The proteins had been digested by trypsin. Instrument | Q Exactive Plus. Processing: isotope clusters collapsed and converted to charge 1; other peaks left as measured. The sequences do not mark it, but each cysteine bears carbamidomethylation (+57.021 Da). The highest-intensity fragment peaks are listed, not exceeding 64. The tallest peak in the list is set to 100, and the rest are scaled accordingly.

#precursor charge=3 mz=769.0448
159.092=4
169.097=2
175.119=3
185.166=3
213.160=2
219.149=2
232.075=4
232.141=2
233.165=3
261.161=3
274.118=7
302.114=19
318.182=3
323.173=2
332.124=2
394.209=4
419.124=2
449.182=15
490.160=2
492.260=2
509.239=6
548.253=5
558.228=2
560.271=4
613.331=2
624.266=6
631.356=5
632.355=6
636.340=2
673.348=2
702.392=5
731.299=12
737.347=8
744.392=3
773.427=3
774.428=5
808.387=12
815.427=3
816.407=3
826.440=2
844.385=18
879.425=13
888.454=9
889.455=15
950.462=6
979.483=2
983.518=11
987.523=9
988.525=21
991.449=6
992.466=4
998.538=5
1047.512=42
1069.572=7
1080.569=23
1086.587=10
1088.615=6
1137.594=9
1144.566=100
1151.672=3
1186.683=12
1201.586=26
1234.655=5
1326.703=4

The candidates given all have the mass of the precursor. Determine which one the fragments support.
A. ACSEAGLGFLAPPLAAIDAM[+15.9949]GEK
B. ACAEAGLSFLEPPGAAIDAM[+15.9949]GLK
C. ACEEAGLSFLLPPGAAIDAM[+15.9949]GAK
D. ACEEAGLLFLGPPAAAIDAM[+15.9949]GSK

Choose D, ACEEAGLLFLGPPAAAIDAM[+15.9949]GSK.

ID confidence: 99%
Peaks accounted for:
- 509.239: y(5)
- 624.266: y(6)
- 737.347: y(7)
- 808.387: y(8)
- 879.425: y(9)
- 950.462: y(10)
- 1047.512: y(11)
- 1144.566: y(12)
- 1201.586: y(13)
- 232.075: b(2)
- 490.160: b(4)
- 731.299: b(7)
- 844.385: b(8)
- 991.449: b(9)
- 560.271: y(6)-CH4SO
- 673.348: y(7)-CH4SO
- 744.392: y(8)-CH4SO
- 815.427: y(9)-CH4SO
- 983.518: y(11)-CH4SO
- 1080.569: y(12)-CH4SO
- 1137.594: y(13)-CH4SO
- 169.097: int(PA)
- 233.165: int(LF-CO)
- 261.161: int(LF)
- 318.182: int(FLG)
- 323.173: int(GPPA)
- 419.124: int(CEE)